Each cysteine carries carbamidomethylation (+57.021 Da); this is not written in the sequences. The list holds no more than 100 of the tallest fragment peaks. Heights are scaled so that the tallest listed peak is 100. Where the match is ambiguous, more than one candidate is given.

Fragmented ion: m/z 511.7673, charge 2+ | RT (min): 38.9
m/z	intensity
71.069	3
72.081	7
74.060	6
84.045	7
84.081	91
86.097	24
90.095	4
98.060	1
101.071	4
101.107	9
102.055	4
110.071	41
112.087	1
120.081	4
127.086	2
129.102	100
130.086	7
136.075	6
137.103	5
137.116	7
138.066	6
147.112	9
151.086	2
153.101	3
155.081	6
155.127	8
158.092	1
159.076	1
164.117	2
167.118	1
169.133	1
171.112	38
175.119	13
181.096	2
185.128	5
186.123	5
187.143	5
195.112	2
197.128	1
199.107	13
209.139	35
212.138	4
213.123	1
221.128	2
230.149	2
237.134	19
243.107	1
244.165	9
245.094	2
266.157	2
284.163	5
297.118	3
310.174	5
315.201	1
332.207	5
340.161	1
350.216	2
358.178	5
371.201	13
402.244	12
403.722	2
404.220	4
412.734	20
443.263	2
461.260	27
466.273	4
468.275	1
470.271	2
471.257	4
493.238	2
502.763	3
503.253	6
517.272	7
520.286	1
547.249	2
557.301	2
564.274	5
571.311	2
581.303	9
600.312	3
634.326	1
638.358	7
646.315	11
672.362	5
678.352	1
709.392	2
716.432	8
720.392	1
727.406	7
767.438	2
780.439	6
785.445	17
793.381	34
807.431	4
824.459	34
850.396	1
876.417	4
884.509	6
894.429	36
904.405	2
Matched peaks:
175.119  y1
402.244  y3
517.272  y4
646.315  y5
793.381  y6
894.429  y7
230.149  b2
158.092  y1-NH3
876.417  y7-H2O
212.138  b2-H2O
213.123  b2-NH3
101.107  a1
502.763  precursor-H2O++
503.253  precursor-NH3++
74.060  imm. T
84.045  imm. E-H2O
84.081  imm. K-NH3
86.097  imm. L/I
102.055  imm. E
112.087  imm. R-NH3
120.081  imm. F
Candidates, best first:
  KTFEDNIR, 0.99
Theoretical neutral mass: 1021.5193 Da; Error: +0.8 ppm; Share of listed intensity explained: 32%; Cleavages seen: 6 of 7; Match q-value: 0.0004; Source protein: Crooked neck-like protein 1 (Crnkl1, P63154); Residues whose order the peaks leave open: N6-I7

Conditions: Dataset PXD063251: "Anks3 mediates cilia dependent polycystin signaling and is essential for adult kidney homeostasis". Species: Mus musculus. The sample: strain: Pkd1 flox/flox; Pax8rtTA; TetOCre; material: primary kidney cell culture; extract: anti-Anks3 immunoprecipitate, 75 kDa gel band. The proteins underwent trypsin digestion. For these measurements the instrument was Q Exactive Plus.